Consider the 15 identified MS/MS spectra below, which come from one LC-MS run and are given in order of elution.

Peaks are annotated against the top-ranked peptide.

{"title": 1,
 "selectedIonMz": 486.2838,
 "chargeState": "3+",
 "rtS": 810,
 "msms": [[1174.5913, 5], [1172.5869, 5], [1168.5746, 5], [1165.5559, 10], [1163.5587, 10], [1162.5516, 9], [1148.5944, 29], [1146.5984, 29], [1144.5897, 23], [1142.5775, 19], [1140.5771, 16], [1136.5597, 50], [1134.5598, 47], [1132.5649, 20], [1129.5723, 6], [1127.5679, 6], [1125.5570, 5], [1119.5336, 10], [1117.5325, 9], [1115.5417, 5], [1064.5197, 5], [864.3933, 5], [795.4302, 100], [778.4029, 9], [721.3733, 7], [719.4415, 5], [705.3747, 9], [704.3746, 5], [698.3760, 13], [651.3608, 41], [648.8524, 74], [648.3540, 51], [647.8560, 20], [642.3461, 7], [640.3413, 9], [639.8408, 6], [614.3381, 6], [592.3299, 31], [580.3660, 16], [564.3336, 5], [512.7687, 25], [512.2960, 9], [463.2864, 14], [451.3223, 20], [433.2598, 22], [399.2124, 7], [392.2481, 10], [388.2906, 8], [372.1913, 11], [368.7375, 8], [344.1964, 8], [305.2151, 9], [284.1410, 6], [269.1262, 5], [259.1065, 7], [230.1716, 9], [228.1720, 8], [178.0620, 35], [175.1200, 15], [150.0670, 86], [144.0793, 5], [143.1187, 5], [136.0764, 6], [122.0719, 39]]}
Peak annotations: 305.22 intact tag | 368.74 y3++ | 392.25 b1 | 433.26 y4++ | 451.32 y1 | 463.29 b2 | 564.33 a3 | 580.37 y2 | 592.33 b3 | 719.44 y3-NH3 | 721.37 b4
Top hit: [+304.2071]-SAEEREK[+304.2071] (fairly high)

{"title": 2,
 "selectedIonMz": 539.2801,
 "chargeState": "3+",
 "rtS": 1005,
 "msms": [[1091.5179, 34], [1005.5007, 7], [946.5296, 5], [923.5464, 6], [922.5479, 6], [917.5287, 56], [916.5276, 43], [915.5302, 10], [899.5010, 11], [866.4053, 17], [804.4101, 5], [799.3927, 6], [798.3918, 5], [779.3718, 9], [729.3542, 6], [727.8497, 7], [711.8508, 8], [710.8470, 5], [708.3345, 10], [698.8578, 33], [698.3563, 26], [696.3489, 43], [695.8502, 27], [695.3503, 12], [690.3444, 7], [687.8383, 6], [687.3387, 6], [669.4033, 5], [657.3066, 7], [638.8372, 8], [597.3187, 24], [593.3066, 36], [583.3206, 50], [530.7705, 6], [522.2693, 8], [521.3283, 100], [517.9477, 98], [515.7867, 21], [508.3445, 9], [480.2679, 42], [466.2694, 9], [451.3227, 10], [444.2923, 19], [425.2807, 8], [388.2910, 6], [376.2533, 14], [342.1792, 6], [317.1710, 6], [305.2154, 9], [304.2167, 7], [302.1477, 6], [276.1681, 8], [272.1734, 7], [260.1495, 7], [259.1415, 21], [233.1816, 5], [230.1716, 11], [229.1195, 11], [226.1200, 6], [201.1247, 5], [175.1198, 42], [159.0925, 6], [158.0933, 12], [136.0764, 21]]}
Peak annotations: 136.08 Y immonium | 158.09 y1-NH3 | 175.12 y1 | 259.14 y2-NH3 | 276.17 y2 | 305.22 intact tag | 480.27 b6++ | 515.79 b7++ | 517.95 prec-CH4SO+++ | 522.27 y4-CH4SO | 593.31 y5-CH4SO | 597.32 b8++ | 657.31 y5 | 669.40 b3-NH3 | 708.33 y6-CH4SO | 779.37 y7-CH4SO | 866.41 y8-CH4SO | 1091.52 y10-CH4SO
Top hit: [+304.2071]-RPQSADAYM[+15.9949]TR (high)

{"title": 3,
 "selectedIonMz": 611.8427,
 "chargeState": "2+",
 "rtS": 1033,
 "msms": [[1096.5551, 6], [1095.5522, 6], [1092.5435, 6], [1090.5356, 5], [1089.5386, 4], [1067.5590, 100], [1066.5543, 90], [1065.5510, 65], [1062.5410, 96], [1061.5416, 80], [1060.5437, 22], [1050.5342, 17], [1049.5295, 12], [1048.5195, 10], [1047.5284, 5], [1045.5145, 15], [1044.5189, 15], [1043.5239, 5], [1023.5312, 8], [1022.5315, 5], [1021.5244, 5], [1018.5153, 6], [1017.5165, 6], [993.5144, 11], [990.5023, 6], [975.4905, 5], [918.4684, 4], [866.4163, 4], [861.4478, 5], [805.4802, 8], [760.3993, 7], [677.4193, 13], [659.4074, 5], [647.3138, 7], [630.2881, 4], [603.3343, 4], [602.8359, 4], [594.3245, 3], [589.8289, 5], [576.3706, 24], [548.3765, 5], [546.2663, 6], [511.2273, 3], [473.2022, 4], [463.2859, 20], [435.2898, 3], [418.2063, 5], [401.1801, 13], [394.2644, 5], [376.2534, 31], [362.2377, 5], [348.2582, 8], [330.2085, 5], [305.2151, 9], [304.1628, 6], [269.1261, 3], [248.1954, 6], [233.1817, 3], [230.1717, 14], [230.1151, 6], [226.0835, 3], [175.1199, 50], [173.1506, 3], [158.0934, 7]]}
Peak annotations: 158.09 y1-NH3 | 175.12 y1 | 304.16 y2 | 305.22 intact tag | 362.24 b1 | 401.18 y3-NH3 | 418.21 y3 | 435.29 a2 | 463.29 b2 | 473.20 internal-TQNE | 546.27 y4 | 548.38 a3 | 576.37 b3 | 602.84 prec-H2O++ | 603.33 prec-NH3++ | 630.29 y5-NH3 | 647.31 y5 | 659.41 b4-H2O | 677.42 b4 | 760.40 y6 | 805.48 b5 | 861.45 y7
Top hit: [+304.2071]-GTITQNER (high)

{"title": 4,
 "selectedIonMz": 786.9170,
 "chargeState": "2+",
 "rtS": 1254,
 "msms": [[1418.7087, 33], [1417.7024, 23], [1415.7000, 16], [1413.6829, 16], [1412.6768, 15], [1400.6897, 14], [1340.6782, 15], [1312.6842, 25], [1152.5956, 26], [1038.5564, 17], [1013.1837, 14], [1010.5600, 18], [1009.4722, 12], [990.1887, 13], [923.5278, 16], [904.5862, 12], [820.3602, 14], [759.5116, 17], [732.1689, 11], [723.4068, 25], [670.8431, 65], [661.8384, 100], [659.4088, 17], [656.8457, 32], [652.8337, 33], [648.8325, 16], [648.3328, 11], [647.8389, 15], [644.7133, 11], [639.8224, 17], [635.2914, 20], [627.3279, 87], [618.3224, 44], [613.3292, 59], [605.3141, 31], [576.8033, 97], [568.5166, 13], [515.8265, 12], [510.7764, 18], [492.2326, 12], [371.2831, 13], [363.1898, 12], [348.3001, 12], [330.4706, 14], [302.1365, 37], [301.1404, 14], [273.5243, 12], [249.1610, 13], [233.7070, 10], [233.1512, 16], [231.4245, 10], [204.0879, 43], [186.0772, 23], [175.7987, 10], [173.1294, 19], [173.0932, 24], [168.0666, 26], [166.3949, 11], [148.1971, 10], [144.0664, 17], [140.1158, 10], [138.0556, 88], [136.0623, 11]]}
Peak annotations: 233.15 y2 | 510.78 b8-H2O++ | 576.80 b9++ | 618.32 b10-H2O++ | 627.33 b10++ | 661.84 b11-H2O++ | 670.84 b11++ | 1010.56 a8 | 1038.56 b8 | 1152.60 b9 | 1312.68 a11 | 1340.68 b11
Top hit: [+304.2071]-RGSATSSSNTSLT (fairly high)

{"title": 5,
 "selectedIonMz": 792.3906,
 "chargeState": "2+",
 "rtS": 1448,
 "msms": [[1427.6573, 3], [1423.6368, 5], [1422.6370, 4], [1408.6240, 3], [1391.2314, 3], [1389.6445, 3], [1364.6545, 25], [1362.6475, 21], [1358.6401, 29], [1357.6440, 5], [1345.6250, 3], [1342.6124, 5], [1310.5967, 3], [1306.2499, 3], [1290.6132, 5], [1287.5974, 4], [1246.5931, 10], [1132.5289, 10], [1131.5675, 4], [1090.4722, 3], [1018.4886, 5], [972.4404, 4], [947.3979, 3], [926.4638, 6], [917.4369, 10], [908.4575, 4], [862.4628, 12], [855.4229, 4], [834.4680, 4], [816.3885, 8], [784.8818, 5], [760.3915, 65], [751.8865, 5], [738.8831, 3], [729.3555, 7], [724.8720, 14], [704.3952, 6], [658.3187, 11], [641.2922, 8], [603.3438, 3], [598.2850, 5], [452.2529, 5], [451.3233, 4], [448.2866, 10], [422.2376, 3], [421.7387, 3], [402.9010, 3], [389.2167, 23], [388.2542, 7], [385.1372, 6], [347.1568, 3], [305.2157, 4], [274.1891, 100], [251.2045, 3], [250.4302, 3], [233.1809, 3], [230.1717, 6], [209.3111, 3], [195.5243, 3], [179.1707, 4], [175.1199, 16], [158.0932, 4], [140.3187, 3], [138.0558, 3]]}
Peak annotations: 158.09 y1-NH3 | 175.12 y1 | 274.19 y2 | 305.22 intact tag | 385.14 internal-PGDD | 389.22 y3 | 452.25 b1 | 603.34 b3-CH4SO | 641.29 y6-NH3 | 658.32 y6 | 704.40 b4-CH4SO | 729.36 y7 | 760.39 prec-CH4SO++ | 816.39 y8 | 855.42 b5 | 862.46 b6-CH4SO | 908.46 b6-H2O | 917.44 y9 | 926.46 b6 | 1018.49 y10 | 1131.57 b9-CH4SO | 1132.53 y11 | 1246.59 b10-CH4SO | 1310.60 b10
Top hit: [+304.2071]-M[+15.9949]NTTSAPGDDVR (high)

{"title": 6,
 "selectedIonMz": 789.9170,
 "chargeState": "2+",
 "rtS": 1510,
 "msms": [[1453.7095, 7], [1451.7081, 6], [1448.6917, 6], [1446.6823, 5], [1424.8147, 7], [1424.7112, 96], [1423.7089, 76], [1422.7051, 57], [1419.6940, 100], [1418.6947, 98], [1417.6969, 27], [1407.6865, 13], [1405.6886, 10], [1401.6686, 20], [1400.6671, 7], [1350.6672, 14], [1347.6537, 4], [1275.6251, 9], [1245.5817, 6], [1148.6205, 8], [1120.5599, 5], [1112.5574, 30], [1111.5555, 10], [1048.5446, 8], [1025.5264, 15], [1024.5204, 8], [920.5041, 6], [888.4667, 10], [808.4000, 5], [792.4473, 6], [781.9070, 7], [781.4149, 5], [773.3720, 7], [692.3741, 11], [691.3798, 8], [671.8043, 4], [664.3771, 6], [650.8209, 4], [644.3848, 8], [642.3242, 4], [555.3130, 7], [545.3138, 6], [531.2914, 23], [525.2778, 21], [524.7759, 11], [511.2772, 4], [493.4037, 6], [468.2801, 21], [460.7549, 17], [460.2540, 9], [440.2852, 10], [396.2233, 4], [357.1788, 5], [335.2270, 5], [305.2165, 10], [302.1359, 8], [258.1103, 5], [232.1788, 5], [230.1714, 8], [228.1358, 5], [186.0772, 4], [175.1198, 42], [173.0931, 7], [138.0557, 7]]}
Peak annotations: 175.12 y1 | 305.22 intact tag | 440.29 a1 | 460.25 b5++ | 468.28 b1 | 524.78 b6++ | 531.29 y4 | 555.31 b2 | 642.32 y5-H2O | 664.38 a3 | 692.37 b3 | 1024.52 y8 | 1048.54 b6 | 1111.56 y9
Top hit: [+304.2071]-YSHVQEVQER (high)

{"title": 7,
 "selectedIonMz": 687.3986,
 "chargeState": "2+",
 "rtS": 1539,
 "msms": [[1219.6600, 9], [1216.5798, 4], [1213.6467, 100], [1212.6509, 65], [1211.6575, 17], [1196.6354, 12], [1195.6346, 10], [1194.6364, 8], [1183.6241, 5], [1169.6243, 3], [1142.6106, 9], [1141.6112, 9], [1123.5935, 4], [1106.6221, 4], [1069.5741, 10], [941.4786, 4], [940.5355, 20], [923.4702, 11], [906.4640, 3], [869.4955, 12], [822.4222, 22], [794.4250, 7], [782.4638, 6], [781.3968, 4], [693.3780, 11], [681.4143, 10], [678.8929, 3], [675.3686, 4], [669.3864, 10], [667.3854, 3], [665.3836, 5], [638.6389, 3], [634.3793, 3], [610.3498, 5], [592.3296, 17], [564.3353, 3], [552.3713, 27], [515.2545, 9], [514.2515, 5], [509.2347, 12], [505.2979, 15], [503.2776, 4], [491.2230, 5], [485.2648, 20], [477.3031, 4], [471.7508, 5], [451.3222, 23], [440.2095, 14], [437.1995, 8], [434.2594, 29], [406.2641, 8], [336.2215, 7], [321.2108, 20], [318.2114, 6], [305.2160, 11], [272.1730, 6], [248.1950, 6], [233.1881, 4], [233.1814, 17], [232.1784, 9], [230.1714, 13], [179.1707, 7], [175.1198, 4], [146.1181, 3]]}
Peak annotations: 305.22 intact tag | 406.26 a1 | 434.26 b1 | 451.32 y1 | 477.30 a2 | 505.30 b2 | 552.37 y2 | 564.34 a3 | 592.33 b3 | 665.38 a4 | 675.37 b4-H2O | 681.41 y3 | 693.38 b4 | 782.46 y4 | 794.43 a5 | 822.42 b5 | 869.50 y5 | 923.47 b6 | 940.54 y6
Top hit: [+304.2071]-EASTETK[+304.2071] (high)

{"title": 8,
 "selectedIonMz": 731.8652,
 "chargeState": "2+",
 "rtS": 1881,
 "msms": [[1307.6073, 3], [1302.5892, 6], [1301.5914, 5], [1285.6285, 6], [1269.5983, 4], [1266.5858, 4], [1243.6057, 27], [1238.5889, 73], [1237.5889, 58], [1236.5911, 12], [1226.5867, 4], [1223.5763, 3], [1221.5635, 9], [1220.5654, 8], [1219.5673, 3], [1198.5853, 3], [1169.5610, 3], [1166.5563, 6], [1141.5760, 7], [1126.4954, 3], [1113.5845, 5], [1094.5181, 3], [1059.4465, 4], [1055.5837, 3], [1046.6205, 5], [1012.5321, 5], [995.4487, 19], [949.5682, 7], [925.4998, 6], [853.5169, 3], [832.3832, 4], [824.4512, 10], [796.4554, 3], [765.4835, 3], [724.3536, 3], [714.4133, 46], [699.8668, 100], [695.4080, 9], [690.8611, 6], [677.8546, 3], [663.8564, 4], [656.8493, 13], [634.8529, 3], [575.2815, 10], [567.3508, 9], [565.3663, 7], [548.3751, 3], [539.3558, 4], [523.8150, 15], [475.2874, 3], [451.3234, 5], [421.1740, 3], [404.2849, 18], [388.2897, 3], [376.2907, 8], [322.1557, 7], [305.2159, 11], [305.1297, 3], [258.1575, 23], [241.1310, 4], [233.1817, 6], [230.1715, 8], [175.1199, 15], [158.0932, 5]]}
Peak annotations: 158.09 y1-NH3 | 175.12 y1 | 258.16 y2-CH4SO | 305.13 y2-NH3 | 305.22 intact tag | 322.16 y2 | 376.29 a1 | 404.28 b1 | 539.36 a2 | 567.35 b2 | 575.28 y5-CH4SO | 695.41 b3 | 699.87 prec-CH4SO++ | 796.46 a4 | 824.45 b4 | 832.38 y7-CH4SO | 925.50 b5 | 995.45 y8-CH4SO | 1012.53 b6 | 1059.45 y8 | 1113.58 a7 | 1141.58 b7
Top hit: [+304.2071]-VYQETSEM[+15.9949]R (high)

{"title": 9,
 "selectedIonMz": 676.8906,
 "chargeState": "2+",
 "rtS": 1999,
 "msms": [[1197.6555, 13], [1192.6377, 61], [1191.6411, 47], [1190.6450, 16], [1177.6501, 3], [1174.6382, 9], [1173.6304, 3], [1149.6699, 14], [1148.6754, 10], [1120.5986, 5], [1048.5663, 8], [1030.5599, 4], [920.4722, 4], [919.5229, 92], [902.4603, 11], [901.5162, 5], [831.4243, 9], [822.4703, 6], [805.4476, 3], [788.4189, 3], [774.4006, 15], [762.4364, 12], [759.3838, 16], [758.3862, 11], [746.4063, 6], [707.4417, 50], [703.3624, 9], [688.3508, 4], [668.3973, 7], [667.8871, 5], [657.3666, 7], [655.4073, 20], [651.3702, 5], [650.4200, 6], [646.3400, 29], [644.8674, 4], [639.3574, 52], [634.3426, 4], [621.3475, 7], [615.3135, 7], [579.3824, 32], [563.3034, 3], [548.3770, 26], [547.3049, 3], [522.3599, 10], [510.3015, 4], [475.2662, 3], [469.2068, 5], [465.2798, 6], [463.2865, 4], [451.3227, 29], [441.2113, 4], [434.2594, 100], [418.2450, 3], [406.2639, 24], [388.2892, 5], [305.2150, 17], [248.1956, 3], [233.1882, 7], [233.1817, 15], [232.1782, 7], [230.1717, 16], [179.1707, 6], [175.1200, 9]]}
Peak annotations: 305.22 intact tag | 406.26 a1 | 434.26 b1 | 451.32 y1 | 469.21 internal-PDGAGA | 522.36 y2 | 579.38 y3 | 646.34 b3 | 650.42 y4 | 667.89 prec-H2O++ | 703.36 b4 | 707.44 y5 | 746.41 a5 | 774.40 b5 | 805.45 y6-NH3 | 822.47 y6 | 831.42 b6 | 901.52 y7-H2O | 902.46 b7 | 919.52 y7
Top hit: [+304.2071]-EPDGAGAK[+304.2071] (high)

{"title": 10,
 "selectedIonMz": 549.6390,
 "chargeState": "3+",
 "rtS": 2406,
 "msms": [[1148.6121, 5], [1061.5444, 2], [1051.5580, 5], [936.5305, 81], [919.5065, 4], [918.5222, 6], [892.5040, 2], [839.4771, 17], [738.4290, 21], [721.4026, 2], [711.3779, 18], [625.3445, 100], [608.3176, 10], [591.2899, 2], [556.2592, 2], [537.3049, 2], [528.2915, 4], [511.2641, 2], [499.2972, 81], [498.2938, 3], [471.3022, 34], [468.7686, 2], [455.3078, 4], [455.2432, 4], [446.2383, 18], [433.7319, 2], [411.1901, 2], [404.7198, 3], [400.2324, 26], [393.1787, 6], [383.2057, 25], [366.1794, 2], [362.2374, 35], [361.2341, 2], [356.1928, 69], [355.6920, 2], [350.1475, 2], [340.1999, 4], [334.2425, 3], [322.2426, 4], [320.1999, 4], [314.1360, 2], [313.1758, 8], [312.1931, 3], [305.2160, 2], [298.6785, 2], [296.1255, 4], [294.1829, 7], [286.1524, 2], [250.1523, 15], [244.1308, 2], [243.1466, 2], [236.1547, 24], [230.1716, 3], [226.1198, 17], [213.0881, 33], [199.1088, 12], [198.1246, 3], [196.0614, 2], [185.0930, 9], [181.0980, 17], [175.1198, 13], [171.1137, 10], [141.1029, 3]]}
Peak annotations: 171.11 internal-PT-CO | 175.12 y1 | 181.10 internal-PT-H2O | 185.09 internal-PD-CO | 198.12 internal-PQ-CO | 199.11 internal-PT | 213.09 internal-PD | 226.12 internal-PQ | 250.15 b2++ | 286.15 y2-NH3 | 294.18 internal-PTL-H2O | 296.13 internal-DPT-H2O | 298.68 b3++ | 305.22 intact tag | 312.19 internal-PTL | 313.18 y5++ | 314.14 internal-DPT | 334.24 a1 | 350.15 internal-HPD | 356.19 b4++ | 362.24 b1 | 383.21 y3-NH3 | 400.23 y3 | 404.72 b5++ | 411.19 internal-PDPT | 446.24 b6-H2O++ | 455.24 b6++ | 468.77 y8++ | 471.30 a2 | 499.30 b2 | 511.26 y4-NH3 | 528.29 y4 | 537.30 internal-PTLPQ | 608.32 y5-NH3 | 625.34 y5 | 711.38 b4 | 721.40 y6-NH3 | 738.43 y6 | 839.48 y7 | 918.52 y8-H2O | 919.51 y8-NH3 | 936.53 y8 | 1051.56 y9 | 1148.61 y10
Top hit: [+304.2071]-GHPDPTLPQPQR (high)

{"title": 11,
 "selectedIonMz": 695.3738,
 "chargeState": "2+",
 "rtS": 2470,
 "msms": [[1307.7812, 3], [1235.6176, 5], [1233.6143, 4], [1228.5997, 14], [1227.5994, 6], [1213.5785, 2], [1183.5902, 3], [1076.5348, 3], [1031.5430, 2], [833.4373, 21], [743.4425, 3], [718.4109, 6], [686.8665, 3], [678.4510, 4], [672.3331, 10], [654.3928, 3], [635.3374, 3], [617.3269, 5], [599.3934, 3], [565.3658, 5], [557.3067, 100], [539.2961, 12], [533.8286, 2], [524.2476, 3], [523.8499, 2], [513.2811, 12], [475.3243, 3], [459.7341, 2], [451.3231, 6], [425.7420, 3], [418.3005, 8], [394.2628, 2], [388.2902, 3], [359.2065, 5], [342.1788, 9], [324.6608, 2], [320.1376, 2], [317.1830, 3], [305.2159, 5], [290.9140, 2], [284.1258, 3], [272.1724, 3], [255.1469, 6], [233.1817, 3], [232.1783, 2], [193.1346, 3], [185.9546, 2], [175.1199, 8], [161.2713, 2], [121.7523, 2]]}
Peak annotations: 175.12 y1 | 305.22 intact tag | 342.18 y3-NH3 | 359.21 y3 | 418.30 b1 | 475.32 b2 | 539.30 y5-H2O | 557.31 y5 | 672.33 y6 | 686.87 prec-NH3++ | 718.41 b4 | 833.44 b5 | 1031.54 b7
Top hit: [+304.2071]-LGQDDPTPSR (high)

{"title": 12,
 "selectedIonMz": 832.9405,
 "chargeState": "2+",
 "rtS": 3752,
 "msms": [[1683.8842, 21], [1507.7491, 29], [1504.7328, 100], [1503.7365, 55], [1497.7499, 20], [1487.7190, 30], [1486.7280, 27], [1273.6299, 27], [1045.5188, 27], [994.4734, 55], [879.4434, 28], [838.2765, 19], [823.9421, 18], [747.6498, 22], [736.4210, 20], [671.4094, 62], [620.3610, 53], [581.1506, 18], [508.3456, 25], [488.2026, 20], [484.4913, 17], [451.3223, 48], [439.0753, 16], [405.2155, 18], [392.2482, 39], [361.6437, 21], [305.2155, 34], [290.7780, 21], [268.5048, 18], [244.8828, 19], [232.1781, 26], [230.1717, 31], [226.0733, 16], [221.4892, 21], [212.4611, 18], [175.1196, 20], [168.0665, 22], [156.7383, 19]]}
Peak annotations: 305.22 intact tag | 392.25 b1 | 451.32 y1 | 508.35 y2 | 620.36 b3 | 671.41 y3 | 823.94 prec-H2O++ | 879.44 b6 | 994.47 b7 | 1045.52 y7 | 1273.63 y9
Top hit: [+304.2071]-SVEGSDDYGK[+304.2071] (high)

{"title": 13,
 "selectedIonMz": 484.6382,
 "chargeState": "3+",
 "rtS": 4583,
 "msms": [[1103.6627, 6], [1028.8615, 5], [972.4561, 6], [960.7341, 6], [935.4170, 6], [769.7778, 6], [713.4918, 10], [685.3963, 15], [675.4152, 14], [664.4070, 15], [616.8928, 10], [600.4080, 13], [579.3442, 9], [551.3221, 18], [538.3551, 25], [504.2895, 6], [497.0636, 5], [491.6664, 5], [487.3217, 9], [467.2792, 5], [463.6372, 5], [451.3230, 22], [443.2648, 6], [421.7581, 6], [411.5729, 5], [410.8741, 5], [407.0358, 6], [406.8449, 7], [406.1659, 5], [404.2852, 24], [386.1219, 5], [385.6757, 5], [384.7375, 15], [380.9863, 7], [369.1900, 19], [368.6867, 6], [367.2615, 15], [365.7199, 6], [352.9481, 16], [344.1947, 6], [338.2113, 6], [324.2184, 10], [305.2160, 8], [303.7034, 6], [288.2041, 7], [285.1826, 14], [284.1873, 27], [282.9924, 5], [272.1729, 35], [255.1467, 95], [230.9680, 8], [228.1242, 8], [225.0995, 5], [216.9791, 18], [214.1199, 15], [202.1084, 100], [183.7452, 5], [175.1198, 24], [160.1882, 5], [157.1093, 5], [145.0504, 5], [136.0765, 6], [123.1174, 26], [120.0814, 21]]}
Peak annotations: 305.22 intact tag | 338.21 y3++ | 404.29 b1 | 451.32 y1 | 487.32 b2-CH4SO | 538.36 y2 | 551.32 b2 | 600.41 b3-CH4SO | 664.41 b3 | 675.42 y3 | 713.49 b4-CH4SO
Top hit: [+304.2071]-VM[+15.9949]LLHSK[+304.2071] (fairly high)

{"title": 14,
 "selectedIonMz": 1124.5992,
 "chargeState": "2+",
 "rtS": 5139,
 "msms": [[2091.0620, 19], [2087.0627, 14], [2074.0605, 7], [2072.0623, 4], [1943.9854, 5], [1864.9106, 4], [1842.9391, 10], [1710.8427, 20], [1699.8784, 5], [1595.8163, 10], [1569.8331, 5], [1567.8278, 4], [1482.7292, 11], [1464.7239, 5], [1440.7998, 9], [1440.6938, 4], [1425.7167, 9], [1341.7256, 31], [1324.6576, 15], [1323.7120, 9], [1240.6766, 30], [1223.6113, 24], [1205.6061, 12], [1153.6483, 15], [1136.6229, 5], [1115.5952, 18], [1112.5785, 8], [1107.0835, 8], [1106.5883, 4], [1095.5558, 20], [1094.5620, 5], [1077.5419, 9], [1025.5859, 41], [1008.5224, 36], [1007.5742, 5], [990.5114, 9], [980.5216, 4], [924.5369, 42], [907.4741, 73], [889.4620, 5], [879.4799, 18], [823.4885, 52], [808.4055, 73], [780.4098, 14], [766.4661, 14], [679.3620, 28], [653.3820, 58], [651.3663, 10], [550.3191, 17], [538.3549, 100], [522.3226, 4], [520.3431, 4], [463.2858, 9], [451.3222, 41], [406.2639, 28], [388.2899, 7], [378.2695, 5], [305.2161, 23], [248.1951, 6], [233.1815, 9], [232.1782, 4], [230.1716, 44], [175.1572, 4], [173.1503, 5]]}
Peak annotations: 305.22 intact tag | 378.27 a1 | 406.26 b1 | 451.32 y1 | 463.29 b2 | 520.34 y2-H2O | 522.32 a3 | 538.35 y2 | 550.32 b3 | 651.37 a4 | 653.38 y3 | 679.36 b4 | 766.47 y4 | 780.41 a5 | 808.41 b5 | 823.49 y5 | 879.48 a6 | 889.46 b6-H2O | 907.47 b6 | 924.54 y6 | 980.52 a7 | 990.51 b7-H2O | 1007.57 y7-H2O | 1008.52 b7 | 1025.59 y7 | 1077.54 b8-H2O | 1095.56 b8 | 1115.60 prec-H2O++ | 1136.62 y8-NH3 | 1153.65 y8 | 1205.61 b9-H2O | 1223.61 b9 | 1240.68 y9 | 1323.71 y10-H2O | 1324.66 b10 | 1341.73 y10 | 1425.72 b11 | 1440.80 y11 | 1464.72 b12-H2O | 1482.73 b12 | 1567.83 a13 | 1569.83 y12 | 1595.82 b13 | 1710.84 b14 | 1842.94 y15
Top hit: [+304.2071]-TGSEEVTSQTTGIDSK[+304.2071] (high)

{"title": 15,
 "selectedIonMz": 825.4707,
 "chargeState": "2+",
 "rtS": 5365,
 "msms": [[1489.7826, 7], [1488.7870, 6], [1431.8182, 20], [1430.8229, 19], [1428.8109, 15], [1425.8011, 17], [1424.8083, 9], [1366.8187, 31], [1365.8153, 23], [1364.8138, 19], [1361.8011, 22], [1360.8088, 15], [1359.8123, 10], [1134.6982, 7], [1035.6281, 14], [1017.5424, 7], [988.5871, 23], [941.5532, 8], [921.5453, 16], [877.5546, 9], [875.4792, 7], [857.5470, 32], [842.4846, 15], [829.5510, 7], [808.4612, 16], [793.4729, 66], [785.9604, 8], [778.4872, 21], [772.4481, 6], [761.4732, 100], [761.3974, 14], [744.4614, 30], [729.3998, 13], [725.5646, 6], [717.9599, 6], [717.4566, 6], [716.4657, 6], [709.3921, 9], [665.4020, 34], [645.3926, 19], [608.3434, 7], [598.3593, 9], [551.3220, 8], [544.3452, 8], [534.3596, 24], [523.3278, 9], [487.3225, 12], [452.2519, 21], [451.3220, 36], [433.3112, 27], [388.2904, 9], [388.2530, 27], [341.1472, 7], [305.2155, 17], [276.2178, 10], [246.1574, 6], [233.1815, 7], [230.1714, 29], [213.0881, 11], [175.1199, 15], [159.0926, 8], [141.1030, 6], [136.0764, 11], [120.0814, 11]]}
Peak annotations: 305.22 intact tag | 433.31 y1-H2O | 451.32 y1 | 452.25 b1 | 487.32 b2-CH4SO | 523.33 a2 | 534.36 y2-CH4SO | 544.35 b3-CH4SO | 551.32 b2 | 598.36 y2 | 608.34 b3 | 645.39 b4-CH4SO | 665.40 y3-CH4SO | 709.39 b4 | 729.40 y3 | 744.46 b5-CH4SO | 778.49 y4-CH4SO | 793.47 prec-CH4SO++ | 808.46 b5 | 842.48 y4 | 857.55 b6-CH4SO | 877.55 y5-CH4SO | 921.55 b6 | 941.55 y5 | 988.59 b7-CH4SO | 1035.63 y7-CH4SO | 1134.70 y8-CH4SO
Top hit: [+304.2071]-M[+15.9949]VGTVIMM[+15.9949]K[+304.2071] (high)

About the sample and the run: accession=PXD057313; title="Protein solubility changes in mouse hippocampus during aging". The sample was prepared from Mus musculus. The digest was prepared with trypsin. Peptides were fragmented with HCD and the spectra were recorded on Orbitrap Exploris 480.